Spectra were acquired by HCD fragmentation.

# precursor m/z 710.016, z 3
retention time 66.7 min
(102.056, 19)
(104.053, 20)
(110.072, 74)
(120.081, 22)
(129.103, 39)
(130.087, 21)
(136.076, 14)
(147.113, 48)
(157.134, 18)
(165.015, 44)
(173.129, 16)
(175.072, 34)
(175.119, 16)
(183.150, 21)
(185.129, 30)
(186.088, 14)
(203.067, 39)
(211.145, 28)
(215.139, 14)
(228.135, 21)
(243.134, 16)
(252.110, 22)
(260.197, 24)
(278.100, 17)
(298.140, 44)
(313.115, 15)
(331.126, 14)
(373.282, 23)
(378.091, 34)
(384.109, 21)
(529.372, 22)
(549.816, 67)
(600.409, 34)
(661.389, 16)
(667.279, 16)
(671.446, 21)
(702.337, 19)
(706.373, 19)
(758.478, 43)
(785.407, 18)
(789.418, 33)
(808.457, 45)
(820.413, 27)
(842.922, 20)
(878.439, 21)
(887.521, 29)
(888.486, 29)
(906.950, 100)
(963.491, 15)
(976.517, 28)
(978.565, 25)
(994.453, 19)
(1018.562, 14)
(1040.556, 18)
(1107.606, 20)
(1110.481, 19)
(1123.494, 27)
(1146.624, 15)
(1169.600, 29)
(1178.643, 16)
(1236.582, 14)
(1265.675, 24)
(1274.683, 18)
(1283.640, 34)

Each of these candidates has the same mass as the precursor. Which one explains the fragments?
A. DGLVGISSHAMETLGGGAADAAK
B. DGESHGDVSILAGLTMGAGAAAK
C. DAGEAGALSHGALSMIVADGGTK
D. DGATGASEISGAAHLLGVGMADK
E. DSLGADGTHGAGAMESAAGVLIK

E
Matches (b and y ions) = 1 for A, 1 for B, 2 for C, 2 for D and 19 for E.

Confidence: very strong, 99%
Peaks accounted for: immonium E (102.06); immonium M (104.05); immonium H (110.07); y1-H2O (129.10); y1-NH3 (130.09); y1 (147.11); a2 (175.07); int GAG (186.09); b2 (203.07); int AGV (228.14); y2 (260.20); b3-H2O (298.14); y3 (373.28); y5 (529.37); y6 (600.41); y7 (671.45); y15²⁺ (706.37); y8 (758.48); y17²⁺ (785.41); y18²⁺ (842.92); y19²⁺ (878.44); y9 (887.52); y20²⁺ (906.95); y21²⁺ (963.49); y10 (1018.56); b13 (1110.48); y12 (1146.62); y14 (1274.68)